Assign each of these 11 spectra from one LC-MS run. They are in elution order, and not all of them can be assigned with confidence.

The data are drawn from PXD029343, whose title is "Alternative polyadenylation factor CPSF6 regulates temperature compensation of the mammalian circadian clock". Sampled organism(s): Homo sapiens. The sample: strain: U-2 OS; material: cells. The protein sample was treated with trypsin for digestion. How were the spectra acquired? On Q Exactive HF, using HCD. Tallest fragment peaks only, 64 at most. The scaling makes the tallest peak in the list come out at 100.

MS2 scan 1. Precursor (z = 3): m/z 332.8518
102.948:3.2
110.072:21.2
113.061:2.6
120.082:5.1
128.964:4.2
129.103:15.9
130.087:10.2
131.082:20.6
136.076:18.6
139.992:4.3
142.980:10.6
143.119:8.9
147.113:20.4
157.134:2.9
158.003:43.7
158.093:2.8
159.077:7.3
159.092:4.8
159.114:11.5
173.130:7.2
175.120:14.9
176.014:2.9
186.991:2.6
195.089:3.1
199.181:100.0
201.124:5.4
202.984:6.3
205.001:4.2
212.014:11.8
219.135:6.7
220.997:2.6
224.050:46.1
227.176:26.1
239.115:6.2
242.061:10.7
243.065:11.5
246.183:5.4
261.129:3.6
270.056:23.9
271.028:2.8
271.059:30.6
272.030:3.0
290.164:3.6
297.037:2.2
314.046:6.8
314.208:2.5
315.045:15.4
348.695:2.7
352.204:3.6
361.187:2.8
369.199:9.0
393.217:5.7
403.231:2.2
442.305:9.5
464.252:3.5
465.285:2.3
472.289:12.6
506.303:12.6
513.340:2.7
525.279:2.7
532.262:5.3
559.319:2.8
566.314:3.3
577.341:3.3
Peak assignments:
  175.120 y1
  369.199 y3
  532.262 y4
  239.115 b2
  352.204 b3
  465.285 b4
  158.093 y1-NH3
  110.072 imm(H)
  136.076 imm(Y)
Sequence: HTLLYGHR
P(correct): 90%
Lower-ranked matches: none in contention
Formula: C45H69N15O11
Theoretical neutral mass: 995.5301 Da
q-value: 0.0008
Protein match: Galectin-8 (LGALS8, O00214)
Position in protein: 122-129
Residues the ladder does not order: H1-T2, G6-H7

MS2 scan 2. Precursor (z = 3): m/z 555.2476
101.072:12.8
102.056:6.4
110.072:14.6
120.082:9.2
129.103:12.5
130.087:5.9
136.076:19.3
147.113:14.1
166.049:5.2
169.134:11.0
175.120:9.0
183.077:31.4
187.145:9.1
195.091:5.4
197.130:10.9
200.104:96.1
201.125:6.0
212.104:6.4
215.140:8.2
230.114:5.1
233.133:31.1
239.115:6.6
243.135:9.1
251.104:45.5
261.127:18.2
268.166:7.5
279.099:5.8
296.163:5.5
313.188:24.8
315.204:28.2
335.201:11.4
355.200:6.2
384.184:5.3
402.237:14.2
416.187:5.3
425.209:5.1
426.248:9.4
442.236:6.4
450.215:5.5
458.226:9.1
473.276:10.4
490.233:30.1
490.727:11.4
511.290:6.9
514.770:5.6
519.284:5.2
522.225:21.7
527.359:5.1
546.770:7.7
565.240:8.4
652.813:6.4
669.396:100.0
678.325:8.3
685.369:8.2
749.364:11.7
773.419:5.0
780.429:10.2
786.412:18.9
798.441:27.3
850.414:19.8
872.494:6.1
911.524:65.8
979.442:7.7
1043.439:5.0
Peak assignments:
  175.120 y1
  416.187 y7^2+
  1043.439 y9
  522.225 y9^2+
  279.099 b2
  426.248 y4-CH4SO
  384.184 y7-CH4SO^2+
  979.442 y9-CH4SO
  251.104 a2
  101.072 imm(Q)
  110.072 imm(H)
  136.076 imm(Y)
Sequence: DYQTLPDGHM[Oxidation]PAM[Oxidation]R
P(correct): 90%
Lower-ranked matches: none in contention
Formula: C69H106N20O24S2
Theoretical neutral mass: 1662.7130 Da
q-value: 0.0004
Protein match: Actin-binding LIM protein 1 (ABLIM1, O14639)
Position in protein: 687-700
Residues the ladder does not order: D1-Y2, Q3-L5, P6-D7, G8-M13
Further peaks fit a co-eluting peptide: AQLEPVASPAK (2+), giving y1 147.113, b2 200.104, b3 313.188, y3 315.204, y4 402.237, y5 473.276, y7 669.396, y8 798.441, y9 911.524

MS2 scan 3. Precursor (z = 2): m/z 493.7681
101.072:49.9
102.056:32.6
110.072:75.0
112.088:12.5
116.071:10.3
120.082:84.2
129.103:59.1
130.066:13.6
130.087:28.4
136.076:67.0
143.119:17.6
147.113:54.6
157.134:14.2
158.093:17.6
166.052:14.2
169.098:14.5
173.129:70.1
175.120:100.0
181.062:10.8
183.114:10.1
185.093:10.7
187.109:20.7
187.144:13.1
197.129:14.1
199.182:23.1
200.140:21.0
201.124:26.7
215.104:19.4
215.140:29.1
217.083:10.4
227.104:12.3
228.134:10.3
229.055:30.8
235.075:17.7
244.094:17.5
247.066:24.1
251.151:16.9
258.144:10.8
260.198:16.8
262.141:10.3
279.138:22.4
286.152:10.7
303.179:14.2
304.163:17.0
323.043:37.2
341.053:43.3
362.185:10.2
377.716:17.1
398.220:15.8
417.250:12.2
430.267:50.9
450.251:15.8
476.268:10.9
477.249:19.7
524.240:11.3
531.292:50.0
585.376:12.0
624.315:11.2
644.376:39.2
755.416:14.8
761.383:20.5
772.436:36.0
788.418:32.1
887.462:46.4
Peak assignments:
  175.120 y1
  304.163 y2
  417.250 y3
  531.292 y4
  644.376 y5
  772.436 y6
  887.462 y7
  215.104 b2
  158.093 y1-NH3
  286.152 y2-H2O
  755.416 y6-NH3
  377.716 y6-H2O^2+
  187.109 a2
  101.072 imm(Q)
  102.056 imm(E)
  112.088 imm(R-NH3)
Sequence: VDQLNLER
P(correct): 99%
Lower-ranked matches: none in contention
Formula: C41H71N13O15
Theoretical neutral mass: 985.5193 Da
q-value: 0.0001
Protein match: Phosphatidylinositol 3,4,5-trisphosphate 5-phosphatase 2 (INPPL1, O15357)
Position in protein: 634-641
Residues the ladder does not order: none

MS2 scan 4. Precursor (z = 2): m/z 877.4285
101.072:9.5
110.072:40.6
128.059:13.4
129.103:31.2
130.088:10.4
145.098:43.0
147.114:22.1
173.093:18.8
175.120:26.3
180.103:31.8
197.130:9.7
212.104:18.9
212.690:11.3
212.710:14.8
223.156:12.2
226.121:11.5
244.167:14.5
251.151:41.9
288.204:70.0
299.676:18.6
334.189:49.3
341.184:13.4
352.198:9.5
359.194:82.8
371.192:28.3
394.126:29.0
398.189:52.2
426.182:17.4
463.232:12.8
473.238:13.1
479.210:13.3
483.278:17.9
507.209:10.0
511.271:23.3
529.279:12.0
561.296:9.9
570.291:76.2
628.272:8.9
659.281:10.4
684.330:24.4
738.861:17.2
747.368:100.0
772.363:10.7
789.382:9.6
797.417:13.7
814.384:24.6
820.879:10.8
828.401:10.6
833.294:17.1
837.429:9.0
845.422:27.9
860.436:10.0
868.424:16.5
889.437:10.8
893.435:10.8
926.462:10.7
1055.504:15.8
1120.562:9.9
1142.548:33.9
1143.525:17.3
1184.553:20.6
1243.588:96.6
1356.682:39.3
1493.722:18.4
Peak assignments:
  147.114 y1
  359.194 y3
  473.238 y4
  570.291 y5
  684.330 y6
  797.417 y7
  926.462 y8
  1055.504 y9
  1142.548 y10
  1243.588 y11
  1356.682 y12
  1493.722 y13
  747.368 y13^2+
  820.879 y14^2+
  398.189 b3
  511.271 b4
  828.401 b7
  1184.553 b10
  129.103 y1-H2O
  130.088 y1-NH3
  341.184 y3-H2O
  738.861 y13-NH3^2+
  197.130 b2-CH4SO
  334.189 b3-CH4SO
  893.435 b8-CH4SO
  1120.562 b10-CH4SO
  483.278 a4
  868.424 prec-H2O^2+
  212.104 internal NP
  223.156 internal HL-CO
  251.151 internal HL
  352.198 internal HLT
  110.072 imm(H)
Sequence: LM[Oxidation]HLTSEELNPNPDK
P(correct): 99%
Lower-ranked matches: none in contention
Formula: C74H120N20O27S
Theoretical neutral mass: 1752.8353 Da
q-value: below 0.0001
Protein match: NudC domain-containing protein 1 (NUDCD1, Q96RS6)
Position in protein: 383-397
Residues the ladder does not order: P13-D14

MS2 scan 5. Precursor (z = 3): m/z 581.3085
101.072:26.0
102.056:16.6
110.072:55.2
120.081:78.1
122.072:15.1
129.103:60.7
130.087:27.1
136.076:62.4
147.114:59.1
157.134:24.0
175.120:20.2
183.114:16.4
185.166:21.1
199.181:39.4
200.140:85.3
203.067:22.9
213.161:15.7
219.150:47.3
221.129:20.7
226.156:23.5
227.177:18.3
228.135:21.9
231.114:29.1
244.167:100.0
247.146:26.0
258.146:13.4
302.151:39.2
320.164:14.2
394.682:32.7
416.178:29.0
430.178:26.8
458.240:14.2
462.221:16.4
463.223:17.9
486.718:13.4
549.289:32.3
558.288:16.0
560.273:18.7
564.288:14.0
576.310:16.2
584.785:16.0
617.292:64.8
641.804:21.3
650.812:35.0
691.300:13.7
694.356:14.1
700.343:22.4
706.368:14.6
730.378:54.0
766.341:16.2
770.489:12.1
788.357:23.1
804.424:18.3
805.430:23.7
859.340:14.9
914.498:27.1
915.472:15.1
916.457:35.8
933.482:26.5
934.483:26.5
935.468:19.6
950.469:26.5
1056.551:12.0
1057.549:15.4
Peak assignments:
  147.114 y1
  244.167 y2
  770.489 y7
  859.340 b8
  430.178 b8^2+
  486.718 b9^2+
  650.812 b12^2+
  700.343 b13^2+
  129.103 y1-H2O
  130.087 y1-NH3
  226.156 y2-H2O
  584.785 b11-H2O^2+
  641.804 b12-H2O^2+
  110.072 imm(H)
  136.076 imm(Y)
Sequence: YGGHGYSHILTNVVPK
P(correct): 90%
Lower-ranked matches: none in contention
Formula: C80H120N22O22
Theoretical neutral mass: 1740.8948 Da
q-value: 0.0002
Protein match: N-acetyltaurine hydrolase (PTER, Q96BW5)
Position in protein: 308-323
Residues the ladder does not order: Y1-H8, L10-N12

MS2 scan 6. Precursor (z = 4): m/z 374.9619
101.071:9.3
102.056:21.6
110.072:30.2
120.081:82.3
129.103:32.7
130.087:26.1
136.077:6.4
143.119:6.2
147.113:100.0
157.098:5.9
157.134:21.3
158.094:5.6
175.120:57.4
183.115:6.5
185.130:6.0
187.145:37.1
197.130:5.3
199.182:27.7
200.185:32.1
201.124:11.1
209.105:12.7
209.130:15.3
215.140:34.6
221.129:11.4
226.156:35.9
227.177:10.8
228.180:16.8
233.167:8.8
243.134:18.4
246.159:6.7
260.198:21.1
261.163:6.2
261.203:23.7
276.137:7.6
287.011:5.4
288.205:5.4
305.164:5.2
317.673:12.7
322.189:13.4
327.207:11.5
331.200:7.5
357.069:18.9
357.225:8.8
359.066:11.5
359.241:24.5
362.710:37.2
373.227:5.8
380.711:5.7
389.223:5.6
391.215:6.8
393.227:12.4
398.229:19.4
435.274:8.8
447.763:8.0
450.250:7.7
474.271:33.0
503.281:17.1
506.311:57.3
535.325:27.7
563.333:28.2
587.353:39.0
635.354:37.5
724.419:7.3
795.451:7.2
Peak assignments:
  175.120 y1
  246.159 y2
  359.241 y3
  587.353 y5
  724.419 y6
  362.710 y6^2+
  795.451 y7
  398.229 y7^2+
  447.763 y8^2+
  226.156 b2
  327.207 b3
  474.271 b4
  158.094 y1-NH3
  389.223 y7-H2O^2+
  209.130 b2-NH3
  503.281 b9-H2O^2+
  322.189 internal AHL
  102.056 imm(E)
  110.072 imm(H)
  120.081 imm(F)
Sequence: KPTFEVAHLDLAR
P(correct): 99%
Lower-ranked matches: none in contention
Formula: C68H109N19O19
Theoretical neutral mass: 1495.8147 Da
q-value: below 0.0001
Protein match: Antiviral innate immune response effector IFIT1 (IFIT1, P09914)
Position in protein: 336-348
Residues the ladder does not order: K1-P2, L9-D10

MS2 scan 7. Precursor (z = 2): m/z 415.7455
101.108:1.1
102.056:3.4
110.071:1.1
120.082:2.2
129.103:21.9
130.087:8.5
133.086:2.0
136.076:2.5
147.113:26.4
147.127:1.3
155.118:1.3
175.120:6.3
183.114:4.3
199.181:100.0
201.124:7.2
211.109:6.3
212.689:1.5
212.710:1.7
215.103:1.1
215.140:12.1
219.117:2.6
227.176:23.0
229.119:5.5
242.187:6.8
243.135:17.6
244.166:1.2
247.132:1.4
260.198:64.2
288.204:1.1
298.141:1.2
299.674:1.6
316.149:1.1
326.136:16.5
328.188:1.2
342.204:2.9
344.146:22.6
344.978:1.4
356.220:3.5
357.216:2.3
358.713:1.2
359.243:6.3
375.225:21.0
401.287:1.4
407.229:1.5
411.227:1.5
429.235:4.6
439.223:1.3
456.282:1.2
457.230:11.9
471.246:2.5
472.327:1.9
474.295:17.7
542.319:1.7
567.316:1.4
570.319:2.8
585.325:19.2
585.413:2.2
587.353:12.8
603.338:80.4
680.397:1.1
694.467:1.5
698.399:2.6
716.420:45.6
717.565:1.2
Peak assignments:
  147.113 y1
  260.198 y2
  375.225 y3
  474.295 y4
  129.103 y1-H2O
  130.087 y1-NH3
  242.187 y2-H2O
  357.216 y3-H2O
  456.282 y4-H2O
  407.229 prec-NH3^2+
  328.188 internal VDL
  101.108 imm(K)
Sequence: MPKVDLK
P(correct): 60%
Lower-ranked matches: none in contention

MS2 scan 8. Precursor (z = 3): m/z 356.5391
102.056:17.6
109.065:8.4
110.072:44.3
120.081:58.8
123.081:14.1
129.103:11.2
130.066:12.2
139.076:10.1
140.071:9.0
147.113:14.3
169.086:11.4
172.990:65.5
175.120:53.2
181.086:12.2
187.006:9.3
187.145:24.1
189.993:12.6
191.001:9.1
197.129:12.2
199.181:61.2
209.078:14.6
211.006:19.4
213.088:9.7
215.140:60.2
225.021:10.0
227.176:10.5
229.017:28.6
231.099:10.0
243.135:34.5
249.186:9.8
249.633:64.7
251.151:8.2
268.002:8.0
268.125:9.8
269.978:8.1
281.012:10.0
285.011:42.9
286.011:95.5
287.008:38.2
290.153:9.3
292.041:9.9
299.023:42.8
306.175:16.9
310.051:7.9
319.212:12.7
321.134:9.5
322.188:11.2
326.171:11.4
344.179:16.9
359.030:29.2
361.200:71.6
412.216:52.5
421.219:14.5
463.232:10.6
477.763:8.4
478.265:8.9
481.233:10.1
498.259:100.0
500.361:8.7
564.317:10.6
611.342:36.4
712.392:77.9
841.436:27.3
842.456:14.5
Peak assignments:
  175.120 y1
  361.200 y2
  498.259 y3
  249.633 y3^2+
  611.342 y4
  306.175 y4^2+
  712.392 y5
  841.436 y6
  421.219 y6^2+
  477.763 y7^2+
  227.176 b2
  481.233 y3-NH3
  412.216 y6-H2O^2+
  199.181 a2
  187.145 internal TI-CO
  197.129 internal TI-H2O
  213.088 internal ET-H2O
  215.140 internal TI
  231.099 internal ET
  243.135 internal LE
  251.151 internal IH
  102.056 imm(E)
  110.072 imm(H)
  478.265 y7^2+ M+1
Sequence: LLETIHWR
P(correct): 99%
Lower-ranked matches: none in contention
Formula: C50H78N14O12
Theoretical neutral mass: 1066.5924 Da
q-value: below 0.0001
Protein match: Zinc finger MYM-type protein 3 (ZMYM3, Q14202)
Position in protein: 729-736
Residues the ladder does not order: none

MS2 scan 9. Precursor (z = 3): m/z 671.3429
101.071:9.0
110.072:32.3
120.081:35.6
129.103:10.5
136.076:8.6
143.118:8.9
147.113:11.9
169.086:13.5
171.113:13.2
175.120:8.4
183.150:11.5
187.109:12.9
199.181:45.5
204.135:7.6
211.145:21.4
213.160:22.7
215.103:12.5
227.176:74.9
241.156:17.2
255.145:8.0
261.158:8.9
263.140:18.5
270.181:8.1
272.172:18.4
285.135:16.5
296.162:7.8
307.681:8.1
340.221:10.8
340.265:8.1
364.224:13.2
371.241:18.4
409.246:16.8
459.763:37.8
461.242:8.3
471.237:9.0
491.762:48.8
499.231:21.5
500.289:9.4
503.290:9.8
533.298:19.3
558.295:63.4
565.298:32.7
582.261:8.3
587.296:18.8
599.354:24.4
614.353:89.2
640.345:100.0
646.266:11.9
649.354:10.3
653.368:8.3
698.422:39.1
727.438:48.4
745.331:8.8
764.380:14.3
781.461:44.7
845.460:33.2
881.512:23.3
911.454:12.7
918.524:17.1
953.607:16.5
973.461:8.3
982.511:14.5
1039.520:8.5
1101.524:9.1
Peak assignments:
  147.113 y1
  649.354 y6
  764.380 y7
  911.454 y8
  1039.520 y10
  171.113 b2
  270.181 b3
  845.460 b8
  129.103 y1-H2O
  143.118 a2
  101.071 imm(Q)
  120.081 imm(F)
Sequence: VAVVLM[Oxidation]DTQGAFDSQSTVK
P(correct): 90%
Lower-ranked matches: none in contention
Formula: C86H142N22O31S
Theoretical neutral mass: 2010.9932 Da
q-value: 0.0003
Protein match: Atlastin-3 (ATL3, Q6DD88)
Position in protein: 136-154
Residues the ladder does not order: V1-A2, V4-T8, G10-A11, S14-V18

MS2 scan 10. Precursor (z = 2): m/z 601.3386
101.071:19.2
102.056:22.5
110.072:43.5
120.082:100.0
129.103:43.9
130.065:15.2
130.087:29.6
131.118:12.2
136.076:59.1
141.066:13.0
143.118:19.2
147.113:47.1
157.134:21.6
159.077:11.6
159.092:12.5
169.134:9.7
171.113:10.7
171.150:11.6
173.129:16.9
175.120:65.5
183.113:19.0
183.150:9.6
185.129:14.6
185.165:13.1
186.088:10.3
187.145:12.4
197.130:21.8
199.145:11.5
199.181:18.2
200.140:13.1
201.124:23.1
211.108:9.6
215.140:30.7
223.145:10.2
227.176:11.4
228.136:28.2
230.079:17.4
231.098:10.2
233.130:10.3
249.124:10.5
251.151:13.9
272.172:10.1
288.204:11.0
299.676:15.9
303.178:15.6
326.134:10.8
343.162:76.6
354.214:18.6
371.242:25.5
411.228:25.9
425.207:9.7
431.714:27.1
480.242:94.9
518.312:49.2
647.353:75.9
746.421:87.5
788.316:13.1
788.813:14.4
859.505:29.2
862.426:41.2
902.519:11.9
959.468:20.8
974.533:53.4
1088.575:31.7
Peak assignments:
  175.120 y1
  371.242 y3
  518.312 y4
  647.353 y5
  746.421 y6
  859.505 y7
  974.533 y8
  1088.575 y9
  228.136 b2
  343.162 b3
  354.214 y3-NH3
  211.108 b2-NH3
  326.134 b3-NH3
  200.140 a2
  169.134 internal PV-CO
  197.130 internal PV
  230.079 internal ND
  102.056 imm(E)
  120.082 imm(F)
Sequence: INDLVEFPVR
P(correct): 99%
Lower-ranked matches: none in contention
Formula: C55H88N14O16
Theoretical neutral mass: 1200.6503 Da
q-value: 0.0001
Protein match: Ubiquitin carboxyl-terminal hydrolase 19 (USP19, O94966)
Position in protein: 1121-1130
Residues the ladder does not order: P8-V9

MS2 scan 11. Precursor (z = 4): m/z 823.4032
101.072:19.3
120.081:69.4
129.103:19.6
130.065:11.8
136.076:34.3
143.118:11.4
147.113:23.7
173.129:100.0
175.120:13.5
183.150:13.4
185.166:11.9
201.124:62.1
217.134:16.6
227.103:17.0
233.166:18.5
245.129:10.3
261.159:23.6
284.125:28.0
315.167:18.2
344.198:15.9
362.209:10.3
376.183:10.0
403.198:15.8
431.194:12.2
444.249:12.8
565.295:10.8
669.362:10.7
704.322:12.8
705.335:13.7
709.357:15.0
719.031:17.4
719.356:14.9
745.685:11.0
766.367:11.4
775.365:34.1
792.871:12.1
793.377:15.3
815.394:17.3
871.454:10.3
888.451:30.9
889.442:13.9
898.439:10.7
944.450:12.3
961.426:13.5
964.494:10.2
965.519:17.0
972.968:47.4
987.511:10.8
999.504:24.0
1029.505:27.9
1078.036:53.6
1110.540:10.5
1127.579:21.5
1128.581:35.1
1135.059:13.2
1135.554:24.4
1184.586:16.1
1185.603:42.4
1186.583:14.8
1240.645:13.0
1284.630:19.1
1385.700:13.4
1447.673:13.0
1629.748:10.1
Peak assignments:
  147.113 y1
  261.159 y2
  376.183 y3
  704.322 y6
  775.365 y7
  888.451 y8
  987.511 y9
  709.357 y13^2+
  444.249 b4
  1629.748 b14
  815.394 b14^2+
  129.103 y1-H2O
  669.362 b6-NH3
  284.125 internal PEG
  344.198 internal VPF
  431.194 internal FPEG
  101.072 imm(Q)
  120.081 imm(F)
Sequence: TTQLIEM[Oxidation]LHADM[Oxidation]NVPFPEGFVIANDVDNK
P(correct): 90%
Lower-ranked matches: none in contention
Formula: C144H224N36O48S2
Theoretical neutral mass: 3289.5635 Da
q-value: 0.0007
Protein match: RNA cytosine C(5)-methyltransferase NSUN2 (NSUN2, Q08J23)
Position in protein: 191-219
Residues the ladder does not order: T1-L4, I5-V14, P15-F16, P17-F20, N24-V26